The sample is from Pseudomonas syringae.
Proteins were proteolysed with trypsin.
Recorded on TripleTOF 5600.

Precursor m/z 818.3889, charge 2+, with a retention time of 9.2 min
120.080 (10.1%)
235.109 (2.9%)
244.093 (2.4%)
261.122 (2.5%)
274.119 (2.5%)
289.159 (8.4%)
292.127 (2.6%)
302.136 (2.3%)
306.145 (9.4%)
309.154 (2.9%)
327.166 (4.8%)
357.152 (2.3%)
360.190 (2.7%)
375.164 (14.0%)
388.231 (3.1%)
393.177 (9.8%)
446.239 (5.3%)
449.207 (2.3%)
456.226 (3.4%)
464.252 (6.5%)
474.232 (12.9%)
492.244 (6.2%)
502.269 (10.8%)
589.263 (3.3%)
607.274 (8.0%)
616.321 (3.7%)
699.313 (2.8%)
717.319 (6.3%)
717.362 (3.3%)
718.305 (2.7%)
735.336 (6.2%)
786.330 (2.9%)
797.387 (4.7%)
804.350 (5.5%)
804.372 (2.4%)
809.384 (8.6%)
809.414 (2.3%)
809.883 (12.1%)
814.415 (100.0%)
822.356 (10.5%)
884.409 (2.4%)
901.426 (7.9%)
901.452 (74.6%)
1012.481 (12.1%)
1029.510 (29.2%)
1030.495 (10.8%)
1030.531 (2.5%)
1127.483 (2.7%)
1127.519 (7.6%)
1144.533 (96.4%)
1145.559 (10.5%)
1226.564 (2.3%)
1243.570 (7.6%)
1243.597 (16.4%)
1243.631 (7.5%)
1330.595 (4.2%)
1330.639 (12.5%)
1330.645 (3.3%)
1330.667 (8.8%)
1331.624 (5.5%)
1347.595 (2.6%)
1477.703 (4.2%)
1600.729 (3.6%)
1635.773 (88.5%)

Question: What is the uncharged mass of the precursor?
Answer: In daltons, 1634.763, from (m/z − 1.00728) × 2.

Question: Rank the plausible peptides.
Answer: TGFSVDQSPTNNVNR [0.99]

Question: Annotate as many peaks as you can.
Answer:
- y7, 814.415
- y10, 1144.533
- p, 1635.773
- y8, 901.452
- y9, 1029.510
- y11, 1243.597
- b4-H2O, 375.164
- b5-H2O, 474.232
- y12, 1330.639
- y9-NH3, 1012.481
- p-NH3++, 809.883
- y4, 502.269
- b8, 822.356
- F immonium, 120.080
- b4, 393.177
- b3, 306.145
- p-H2O++, 809.384
- y2, 289.159
- b6, 607.274
- y10-NH3, 1127.519
- a5, 464.252
- b7-H2O, 717.319
- b7, 735.336
- b5, 492.244
- b8-H2O, 804.350
- y7-NH3, 797.387
- y13, 1477.703
- b13-NH3, 1330.595
- y5, 616.321
- b6-H2O, 589.263
- y6, 717.362
- y3, 388.231
- int. FS, 235.109
- b7-NH3, 718.305
- int. GFS, 292.127
- b13, 1347.595
- int. GFS-H2O, 274.119
- int. DQ, 244.093
- y8-NH3, 884.409
- int. SVD, 302.136
- y11-NH3, 1226.564

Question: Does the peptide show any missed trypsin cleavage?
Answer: No.

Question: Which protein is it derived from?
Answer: Long-chain fatty acid transport protein (SAMN05444065_110161, A0AB38BW64), residues 344 to 358 (not unique: other genes encoding it, 3).